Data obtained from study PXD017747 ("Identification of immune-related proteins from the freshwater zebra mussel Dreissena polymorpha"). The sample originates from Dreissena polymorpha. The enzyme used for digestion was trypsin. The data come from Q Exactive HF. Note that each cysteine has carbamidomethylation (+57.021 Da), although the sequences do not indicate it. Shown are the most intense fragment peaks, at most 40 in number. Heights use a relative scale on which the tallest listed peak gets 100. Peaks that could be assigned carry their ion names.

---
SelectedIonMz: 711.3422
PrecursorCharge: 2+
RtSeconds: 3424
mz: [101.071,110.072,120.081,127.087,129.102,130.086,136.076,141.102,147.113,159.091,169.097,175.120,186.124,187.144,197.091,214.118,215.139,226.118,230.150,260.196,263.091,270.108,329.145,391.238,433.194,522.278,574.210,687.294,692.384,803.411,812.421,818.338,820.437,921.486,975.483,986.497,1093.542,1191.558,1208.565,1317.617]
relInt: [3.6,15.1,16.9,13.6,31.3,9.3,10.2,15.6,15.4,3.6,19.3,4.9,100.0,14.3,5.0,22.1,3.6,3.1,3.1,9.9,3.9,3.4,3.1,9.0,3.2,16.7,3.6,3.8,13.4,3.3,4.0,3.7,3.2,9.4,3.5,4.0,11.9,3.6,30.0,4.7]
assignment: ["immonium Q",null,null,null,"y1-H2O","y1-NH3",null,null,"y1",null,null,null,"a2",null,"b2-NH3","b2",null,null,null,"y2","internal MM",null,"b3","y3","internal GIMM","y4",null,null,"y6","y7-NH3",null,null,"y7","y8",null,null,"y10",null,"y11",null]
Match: NVDGDTQGIMMIK, probability 0.99
Mods: none
Molecular formula: C58H100N16O21S2
Calculated mass: 1420.6690 Da
Error: +0.6 ppm
Intensity explained: 66%
Bond coverage: 9 of 12
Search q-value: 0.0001
From protein: Uncharacterized protein (DPMN_031592, A0A9D4M2L8)
Taxon: Dreissena polymorpha
Observed mass: 1420.670 Da
Order not shown by the fragments: N1-V2, G4-D5, G8-I9